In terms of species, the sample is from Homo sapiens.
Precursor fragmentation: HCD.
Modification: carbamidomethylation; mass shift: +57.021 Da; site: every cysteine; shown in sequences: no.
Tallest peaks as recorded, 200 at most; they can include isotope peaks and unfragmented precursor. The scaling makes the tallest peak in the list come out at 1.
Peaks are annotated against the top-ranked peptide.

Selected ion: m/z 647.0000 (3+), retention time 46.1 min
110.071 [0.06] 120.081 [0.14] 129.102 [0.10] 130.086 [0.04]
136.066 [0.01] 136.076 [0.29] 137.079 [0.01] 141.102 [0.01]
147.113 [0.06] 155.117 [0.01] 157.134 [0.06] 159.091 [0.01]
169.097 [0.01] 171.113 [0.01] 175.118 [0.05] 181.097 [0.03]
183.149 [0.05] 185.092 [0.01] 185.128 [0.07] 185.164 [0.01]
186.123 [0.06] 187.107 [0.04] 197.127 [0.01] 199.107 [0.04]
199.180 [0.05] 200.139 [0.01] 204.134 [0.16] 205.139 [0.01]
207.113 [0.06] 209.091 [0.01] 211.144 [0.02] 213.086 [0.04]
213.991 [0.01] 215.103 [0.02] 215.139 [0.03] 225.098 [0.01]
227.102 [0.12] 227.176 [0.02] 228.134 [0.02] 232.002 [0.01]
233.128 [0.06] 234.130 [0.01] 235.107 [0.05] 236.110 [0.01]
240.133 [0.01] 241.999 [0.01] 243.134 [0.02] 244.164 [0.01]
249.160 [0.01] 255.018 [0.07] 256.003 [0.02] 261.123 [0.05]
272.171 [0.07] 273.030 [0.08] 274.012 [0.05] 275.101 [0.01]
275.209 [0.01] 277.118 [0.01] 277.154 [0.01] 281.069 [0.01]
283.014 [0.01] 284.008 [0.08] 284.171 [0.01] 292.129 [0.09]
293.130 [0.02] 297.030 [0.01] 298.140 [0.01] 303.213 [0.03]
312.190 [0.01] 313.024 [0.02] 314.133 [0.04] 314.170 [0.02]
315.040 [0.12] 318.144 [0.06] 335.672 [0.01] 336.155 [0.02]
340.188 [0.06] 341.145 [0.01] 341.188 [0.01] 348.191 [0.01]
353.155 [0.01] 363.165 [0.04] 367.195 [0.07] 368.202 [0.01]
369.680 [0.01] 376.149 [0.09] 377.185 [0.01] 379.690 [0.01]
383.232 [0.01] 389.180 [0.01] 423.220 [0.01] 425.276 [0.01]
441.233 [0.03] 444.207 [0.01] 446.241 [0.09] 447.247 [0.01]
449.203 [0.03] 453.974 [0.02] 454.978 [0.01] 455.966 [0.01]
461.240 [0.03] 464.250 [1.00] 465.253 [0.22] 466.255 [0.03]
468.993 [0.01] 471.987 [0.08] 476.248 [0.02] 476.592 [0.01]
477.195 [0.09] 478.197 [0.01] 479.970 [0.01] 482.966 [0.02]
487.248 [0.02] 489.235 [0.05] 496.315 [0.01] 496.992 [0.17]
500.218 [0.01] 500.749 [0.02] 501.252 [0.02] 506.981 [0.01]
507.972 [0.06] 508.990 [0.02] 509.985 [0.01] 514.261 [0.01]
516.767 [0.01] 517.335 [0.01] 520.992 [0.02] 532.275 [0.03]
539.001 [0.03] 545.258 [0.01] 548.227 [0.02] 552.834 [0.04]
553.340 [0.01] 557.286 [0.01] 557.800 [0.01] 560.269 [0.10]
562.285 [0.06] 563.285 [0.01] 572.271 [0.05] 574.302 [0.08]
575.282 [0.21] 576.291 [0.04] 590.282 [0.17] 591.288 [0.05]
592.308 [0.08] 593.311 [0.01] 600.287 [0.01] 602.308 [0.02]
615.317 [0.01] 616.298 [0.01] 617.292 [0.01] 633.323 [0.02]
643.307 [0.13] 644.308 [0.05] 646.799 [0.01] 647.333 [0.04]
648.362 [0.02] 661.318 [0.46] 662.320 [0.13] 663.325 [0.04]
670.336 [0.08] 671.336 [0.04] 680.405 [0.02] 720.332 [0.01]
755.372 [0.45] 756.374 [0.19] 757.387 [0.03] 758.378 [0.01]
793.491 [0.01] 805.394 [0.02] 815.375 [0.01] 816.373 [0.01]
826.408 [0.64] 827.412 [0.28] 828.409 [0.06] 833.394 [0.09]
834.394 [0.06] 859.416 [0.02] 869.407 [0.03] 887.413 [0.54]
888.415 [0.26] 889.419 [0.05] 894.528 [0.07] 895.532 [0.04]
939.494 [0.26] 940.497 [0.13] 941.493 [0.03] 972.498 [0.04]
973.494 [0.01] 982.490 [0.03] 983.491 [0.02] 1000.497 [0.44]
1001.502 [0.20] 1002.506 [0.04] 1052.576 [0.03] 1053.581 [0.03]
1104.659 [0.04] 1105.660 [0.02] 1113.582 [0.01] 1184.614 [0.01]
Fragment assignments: y1 at 147.113 | y2 at 204.134 | y3 at 367.195 | y4 at 464.250 | y5 at 592.308 | y6 at 755.372 | y7 at 826.408 | y8 at 939.494 | y9 at 1052.576 | b2 at 199.107 | b3 at 314.133 | b4 at 477.195 | b5 at 590.282 | b6 at 661.318 | b7 at 758.378 | b8 at 887.413 | b9 at 1000.497 | b10 at 1113.582 | b11 at 1184.614 | y1-H2O at 129.102 | y1-NH3 at 130.086 | y2-H2O at 186.123 | y2-NH3 at 187.107 | y4-H2O at 446.241 | y5-NH3 at 575.282 | y6-NH3^2 at 369.680 | b2-H2O at 181.097 | b5-H2O at 572.271 | b6-H2O at 643.307 | b8-H2O at 869.407 | b9-H2O at 982.490 | a2 at 171.113 | a4 at 449.203 | a5 at 562.285 | a6 at 633.323 | a8 at 859.416 | a9 at 972.498 | int. AP-CO at 141.102 | int. IA-CO at 157.134 | int. AP at 169.097 | int. PD-CO at 185.092 | int. IA at 185.128 | int. II-CO at 199.180 | int. AY-CO at 207.113 | int. PE-H2O at 209.091 | int. PD at 213.086 | int. EI-CO at 215.139 | int. PE at 227.102 | int. II at 227.176 | int. PY-CO at 233.128 | int. AY at 235.107 | int. EI at 243.134 | int. YI-CO at 249.160 | int. PY at 261.123 | int. YI at 277.154 | int. YQ at 292.129 | int. APE at 298.140 | int. PYG at 318.144 | int. PEI at 340.188 | int. YIA at 348.191 | int. AYQ at 363.165 | int. PDY at 376.149 | int. YQP at 389.180 | int. IAYQ at 476.248 | int. PDYI at 489.235 | int. PDYIA at 560.269 | imm(Y) at 136.076 | imm(Y) iso1 at 137.079 | y2 iso1 at 205.139 | int. PY-CO iso1 at 234.130 | int. AY iso1 at 236.110 | int. YQ iso1 at 293.130 | int. PEI iso1 at 341.188 | y3 iso1 at 368.202 | y4-H2O iso1 at 447.247 | y4 iso1 at 465.253 | y4 iso2 at 466.255 | b4 iso1 at 478.197 | a5 iso1 at 563.285 | y5-NH3 iso1 at 576.291 | b5 iso1 at 591.288 | y5 iso1 at 593.311 | b6-H2O iso1 at 644.308 | b6 iso1 at 662.320 | b6 iso2 at 663.325 | y6 iso1 at 756.374 | y7 iso1 at 827.412 | y7 iso2 at 828.409 | b8 iso1 at 888.415 | b8 iso2 at 889.419 | y8 iso1 at 940.497 | y8 iso2 at 941.493 | a9 iso1 at 973.494 | b9-H2O iso1 at 983.491 | b9 iso1 at 1001.502 | b9 iso2 at 1002.506 | y9 iso1 at 1053.581
ID: TPDYIAPEIIAYQPYGK
Match confidence: 99%
Not ruled out: none in contention
PTMs: none; Calculated mass: 1937.9775 Da; Error: +0.4 ppm; Share of listed intensity explained: 77%